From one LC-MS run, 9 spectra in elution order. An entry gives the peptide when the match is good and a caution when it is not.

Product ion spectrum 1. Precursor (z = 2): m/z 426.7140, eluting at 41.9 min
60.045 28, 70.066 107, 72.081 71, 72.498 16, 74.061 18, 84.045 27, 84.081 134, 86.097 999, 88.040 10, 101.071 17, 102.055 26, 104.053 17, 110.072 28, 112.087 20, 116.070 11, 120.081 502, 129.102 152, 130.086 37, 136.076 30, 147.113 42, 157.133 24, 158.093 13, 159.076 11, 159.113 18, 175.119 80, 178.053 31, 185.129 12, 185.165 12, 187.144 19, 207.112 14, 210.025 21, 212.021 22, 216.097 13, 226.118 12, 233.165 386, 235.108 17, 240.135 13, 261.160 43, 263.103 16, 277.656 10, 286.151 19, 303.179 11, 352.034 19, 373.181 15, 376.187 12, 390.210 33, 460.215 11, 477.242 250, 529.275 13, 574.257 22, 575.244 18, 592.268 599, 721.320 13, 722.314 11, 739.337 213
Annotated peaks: 60.045 [immonium S], 84.045 [immonium Q-NH3], 86.097 [immonium L/I], 88.040 [immonium D], 101.071 [immonium Q], 112.087 [immonium R-NH3], 120.081 [immonium F], 158.093 [y1-NH3], 175.119 [y1], 216.097 [internal SQ], 233.165 [a2], 235.108 [internal FD-CO], 261.160 [b2], 263.103 [internal FD], 286.151 [y2-NH3], 303.179 [y2], 373.181 [y3-NH3], 376.187 [b3], 390.210 [y3], 460.215 [y4-NH3], 477.242 [y4], 574.257 [y5-H2O], 575.244 [y5-NH3], 592.268 [y5], 721.320 [y6-H2O], 722.314 [y6-NH3], 739.337 [y6]
Candidates, best first:
  LFDSSQR, 0.95
Formula: C36H57N11O13 | Precursor mass error: -0.3 ppm | Share of listed intensity explained: 78% | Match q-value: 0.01 | Residues whose order the peaks leave open: none

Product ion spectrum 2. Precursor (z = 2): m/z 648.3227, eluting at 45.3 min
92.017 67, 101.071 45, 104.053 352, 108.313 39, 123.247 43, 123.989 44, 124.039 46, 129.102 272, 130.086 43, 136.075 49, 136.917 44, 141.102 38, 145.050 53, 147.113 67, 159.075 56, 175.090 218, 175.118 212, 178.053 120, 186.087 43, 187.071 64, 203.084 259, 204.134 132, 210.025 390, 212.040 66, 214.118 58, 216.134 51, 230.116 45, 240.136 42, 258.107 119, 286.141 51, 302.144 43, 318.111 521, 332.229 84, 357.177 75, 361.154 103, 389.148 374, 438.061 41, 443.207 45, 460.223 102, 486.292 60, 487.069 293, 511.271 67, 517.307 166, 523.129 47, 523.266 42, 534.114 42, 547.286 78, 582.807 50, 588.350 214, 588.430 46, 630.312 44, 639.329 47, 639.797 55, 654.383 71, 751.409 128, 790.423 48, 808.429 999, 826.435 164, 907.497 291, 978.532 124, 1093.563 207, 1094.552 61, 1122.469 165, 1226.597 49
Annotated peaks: 101.071 [immonium Q], 104.053 [immonium M], 129.102 [y1-H2O], 130.086 [y1-NH3], 136.075 [immonium Y], 147.113 [y1], 159.075 [internal AD-CO], 175.090 [a2], 186.087 [internal GQ], 187.071 [internal AD], 203.084 [b2], 204.134 [y2], 258.107 [internal ADA], 286.141 [internal DAV], 318.111 [b3], 332.229 [y3], 357.177 [internal ADAV], 361.154 [a4], 389.148 [b4], 517.307 [y5], 547.286 [y11(2+)], 582.807 [y12(2+)], 588.350 [y6], 751.409 [y7], 808.429 [y8], 907.497 [y9], 978.532 [y10], 1093.563 [y11]
Candidates, best first:
  MADAVGYAGQKGK, 0.99
Formula: C55H90N16O18S | Precursor mass error: -2.4 ppm | Share of listed intensity explained: 64% | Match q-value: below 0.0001 | Source protein: Oleosin 21.2 kDa (At5g40420, Q39165) | Residues whose order the peaks leave open: G9-Q10

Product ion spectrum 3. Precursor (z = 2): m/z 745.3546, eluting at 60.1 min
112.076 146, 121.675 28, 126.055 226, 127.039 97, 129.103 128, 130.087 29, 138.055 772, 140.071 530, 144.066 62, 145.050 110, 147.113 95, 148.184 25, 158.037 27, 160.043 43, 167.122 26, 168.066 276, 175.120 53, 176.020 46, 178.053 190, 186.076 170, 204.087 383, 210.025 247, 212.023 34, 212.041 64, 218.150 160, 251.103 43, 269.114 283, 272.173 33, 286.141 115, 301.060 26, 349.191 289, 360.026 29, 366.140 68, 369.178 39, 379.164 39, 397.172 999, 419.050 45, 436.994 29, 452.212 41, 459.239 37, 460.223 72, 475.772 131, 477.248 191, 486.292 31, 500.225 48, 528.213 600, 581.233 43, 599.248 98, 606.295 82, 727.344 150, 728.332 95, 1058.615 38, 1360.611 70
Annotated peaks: -
Candidates, best first: unknown

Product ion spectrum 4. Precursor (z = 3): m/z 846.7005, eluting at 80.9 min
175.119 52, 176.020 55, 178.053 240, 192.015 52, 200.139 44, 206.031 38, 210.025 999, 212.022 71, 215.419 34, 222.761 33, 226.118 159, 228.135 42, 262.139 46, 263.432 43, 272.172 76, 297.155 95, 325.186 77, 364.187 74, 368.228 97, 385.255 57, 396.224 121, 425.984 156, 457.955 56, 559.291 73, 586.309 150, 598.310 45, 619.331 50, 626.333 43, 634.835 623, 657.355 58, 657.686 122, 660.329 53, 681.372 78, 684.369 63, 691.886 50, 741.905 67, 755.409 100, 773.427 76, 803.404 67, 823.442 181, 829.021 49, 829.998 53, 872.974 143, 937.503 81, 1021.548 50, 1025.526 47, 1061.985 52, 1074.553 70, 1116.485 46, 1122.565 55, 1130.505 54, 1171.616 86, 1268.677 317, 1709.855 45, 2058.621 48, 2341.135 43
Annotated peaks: -
Candidates, best first: no reliable match

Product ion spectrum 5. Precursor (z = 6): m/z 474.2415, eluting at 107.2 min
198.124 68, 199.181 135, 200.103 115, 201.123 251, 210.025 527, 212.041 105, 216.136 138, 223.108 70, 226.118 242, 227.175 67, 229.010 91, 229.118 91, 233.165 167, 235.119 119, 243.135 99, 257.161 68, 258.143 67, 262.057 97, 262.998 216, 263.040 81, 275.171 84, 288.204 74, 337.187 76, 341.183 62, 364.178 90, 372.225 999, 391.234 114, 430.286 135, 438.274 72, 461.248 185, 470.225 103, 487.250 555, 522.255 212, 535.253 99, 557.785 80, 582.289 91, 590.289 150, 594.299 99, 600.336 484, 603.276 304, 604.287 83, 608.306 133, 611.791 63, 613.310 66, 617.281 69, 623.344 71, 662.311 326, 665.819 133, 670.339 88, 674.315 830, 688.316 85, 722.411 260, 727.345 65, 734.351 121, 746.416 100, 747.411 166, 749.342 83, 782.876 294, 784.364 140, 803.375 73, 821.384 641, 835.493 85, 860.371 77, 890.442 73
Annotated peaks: 200.103 [b2], 364.178 [y6(2+)], 461.248 [y4], 522.255 [y14(3+)], 557.785 [y10(2+)], 590.289 [y5], 608.306 [y11(2+)], 665.819 [y12(2+)], 727.345 [y6], 734.351 [y13(2+)], 782.876 [y14(2+)], 784.364 [y7], 890.442 [y16(2+)]
Candidates, best first:
  AQDVKQYDISKPHDTTTKGHETQGR, 0.90
Formula: C119H190N38O43 | Precursor mass error: +7.2 ppm | Share of listed intensity explained: 16% | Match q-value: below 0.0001 | Source protein: Oleosin 21.2 kDa (At5g40420, Q39165) | Residues whose order the peaks leave open: A1-Q2, D3-I9, S10-K11, T16-K18, T22-R25

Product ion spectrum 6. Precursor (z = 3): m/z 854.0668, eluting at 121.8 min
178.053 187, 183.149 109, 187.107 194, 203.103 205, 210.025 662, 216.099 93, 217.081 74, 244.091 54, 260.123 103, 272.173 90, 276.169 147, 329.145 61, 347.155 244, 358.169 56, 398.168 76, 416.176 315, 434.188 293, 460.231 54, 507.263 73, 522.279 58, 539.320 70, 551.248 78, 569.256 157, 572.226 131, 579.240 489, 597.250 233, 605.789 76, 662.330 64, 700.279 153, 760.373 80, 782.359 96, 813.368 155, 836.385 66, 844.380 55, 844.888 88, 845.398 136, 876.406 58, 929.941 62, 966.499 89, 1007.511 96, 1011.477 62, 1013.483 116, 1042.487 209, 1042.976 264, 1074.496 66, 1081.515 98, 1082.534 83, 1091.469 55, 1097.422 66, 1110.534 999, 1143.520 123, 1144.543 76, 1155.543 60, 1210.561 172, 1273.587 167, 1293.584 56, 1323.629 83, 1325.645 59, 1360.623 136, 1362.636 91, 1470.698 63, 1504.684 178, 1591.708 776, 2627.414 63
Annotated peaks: 276.169 [b2], 507.263 [y4], 605.789 [y10(2+)], 662.330 [y11(2+)], 760.373 [b7], 966.499 [y8], 1042.487 [y18(2+)], 1081.515 [y9], 1210.561 [y10], 1323.629 [y11], 1470.698 [y12]
Candidates, best first:
  FKSNPEGDSQFLEDETTKNFAR, 0.90
Formula: C111H166N30O40 | Precursor mass error: -3.6 ppm | Share of listed intensity explained: 12% | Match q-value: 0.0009 | Residues whose order the peaks leave open: F1-K2, S3-N4, P5-G7, D8-Q10, E15-K18, N19-R22

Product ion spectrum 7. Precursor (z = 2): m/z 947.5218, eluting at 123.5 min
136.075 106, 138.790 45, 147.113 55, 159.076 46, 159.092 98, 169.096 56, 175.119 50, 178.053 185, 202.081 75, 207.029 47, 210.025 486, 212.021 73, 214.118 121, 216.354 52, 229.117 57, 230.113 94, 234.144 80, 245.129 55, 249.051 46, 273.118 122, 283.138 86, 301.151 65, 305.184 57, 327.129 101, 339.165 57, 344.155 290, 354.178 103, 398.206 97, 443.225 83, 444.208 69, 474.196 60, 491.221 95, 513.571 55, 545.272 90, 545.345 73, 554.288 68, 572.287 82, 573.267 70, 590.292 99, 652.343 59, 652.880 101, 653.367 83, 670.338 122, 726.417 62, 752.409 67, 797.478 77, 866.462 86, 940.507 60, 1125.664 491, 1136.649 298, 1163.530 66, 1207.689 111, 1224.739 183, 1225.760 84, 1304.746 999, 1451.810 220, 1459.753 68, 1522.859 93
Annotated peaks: -
Candidates, best first: not identified

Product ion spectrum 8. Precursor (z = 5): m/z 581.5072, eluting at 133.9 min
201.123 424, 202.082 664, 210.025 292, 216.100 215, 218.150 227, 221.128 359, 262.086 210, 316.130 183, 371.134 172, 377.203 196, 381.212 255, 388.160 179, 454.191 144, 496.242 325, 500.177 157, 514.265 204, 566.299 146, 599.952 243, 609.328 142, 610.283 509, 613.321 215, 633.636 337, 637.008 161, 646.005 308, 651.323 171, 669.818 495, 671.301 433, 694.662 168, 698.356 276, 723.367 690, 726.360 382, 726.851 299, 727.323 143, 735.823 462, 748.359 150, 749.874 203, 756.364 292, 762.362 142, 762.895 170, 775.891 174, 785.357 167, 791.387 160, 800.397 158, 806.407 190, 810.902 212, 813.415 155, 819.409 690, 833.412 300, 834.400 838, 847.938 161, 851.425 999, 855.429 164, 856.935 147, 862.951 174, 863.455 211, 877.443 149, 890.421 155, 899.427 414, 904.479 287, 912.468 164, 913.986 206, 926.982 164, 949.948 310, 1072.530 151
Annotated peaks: 201.123 [b2], 218.150 [y2], 381.212 [y3], 496.242 [y4], 610.283 [y5], 723.367 [y6], 749.874 [b12(2+)], 833.412 [y7-H2O], 834.400 [y7-NH3], 851.425 [y7], 862.951 [b14(2+)], 863.455 [b14(2+) iso1], 926.982 [b15(2+)]
Candidates, best first:
  VTC(cam)QRPIDREKDILQTVQLNDYAK, 0.90
Formula: C124H207N37O41S | Precursor mass error: +0.9 ppm | Share of listed intensity explained: 30% | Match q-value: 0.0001 | Residues whose order the peaks leave open: V1-T2, C3-D12, T16-V17, A23-K24
Likely co-fragmented peptide: SNWEAGNTFTC(cam)SVLHEGLHNHHTEK (5+), giving 202.082 [b2], 377.203 [y3], 388.160 [b3], 514.265 [y4], 651.323 [y5], 1072.530 [y9]

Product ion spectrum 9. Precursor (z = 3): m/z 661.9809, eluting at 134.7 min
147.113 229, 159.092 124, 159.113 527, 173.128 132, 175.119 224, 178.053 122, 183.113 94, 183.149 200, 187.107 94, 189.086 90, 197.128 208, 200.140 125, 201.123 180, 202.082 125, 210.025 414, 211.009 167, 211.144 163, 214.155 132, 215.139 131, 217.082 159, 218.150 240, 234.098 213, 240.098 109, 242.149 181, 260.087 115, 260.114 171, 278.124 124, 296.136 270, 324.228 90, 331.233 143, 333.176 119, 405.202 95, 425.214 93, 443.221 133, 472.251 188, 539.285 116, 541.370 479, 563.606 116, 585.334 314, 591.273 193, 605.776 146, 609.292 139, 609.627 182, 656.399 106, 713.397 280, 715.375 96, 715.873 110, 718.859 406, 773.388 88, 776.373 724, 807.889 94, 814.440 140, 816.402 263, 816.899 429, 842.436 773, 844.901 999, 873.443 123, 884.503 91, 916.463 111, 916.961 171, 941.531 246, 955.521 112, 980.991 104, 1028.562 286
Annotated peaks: 175.119 [y1], 278.124 [b3-H2O], 296.136 [b3], 563.606 [y14(3+)], 591.273 [y5], 605.776 [y10(2+)], 609.292 [y15(3+)], 609.627 [y15(3+) iso1], 718.859 [y12(2+)], 776.373 [y13(2+)], 844.901 [y14(2+)]
Candidates, best first:
  GTHHDIIGRDQYPMMGR, 0.90
Formula: C83H130N28O25S2 | Precursor mass error: +0.3 ppm | Share of listed intensity explained: 26% | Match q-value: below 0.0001 | Residues whose order the peaks leave open: G1-T2, G8-Y12, P13-G16
Likely co-fragmented peptide: SREVLQELSGDLDPIIAK (3+), giving 147.113 [y1], 218.150 [y2], 331.233 [y3], 472.251 [b4], 541.370 [y5], 585.334 [b5], 656.399 [y6], 713.397 [b6], 842.436 [b7], 884.503 [y8], 941.531 [y9], 955.521 [b8], 1028.562 [y10]

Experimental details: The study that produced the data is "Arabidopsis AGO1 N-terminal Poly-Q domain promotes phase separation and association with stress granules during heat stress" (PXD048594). The sample comes from Arabidopsis thaliana. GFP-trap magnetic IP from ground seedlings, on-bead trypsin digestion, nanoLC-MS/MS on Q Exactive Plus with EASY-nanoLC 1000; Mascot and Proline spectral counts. For digestion, trypsin was used. Mass spectrometer used: Q Exactive Plus.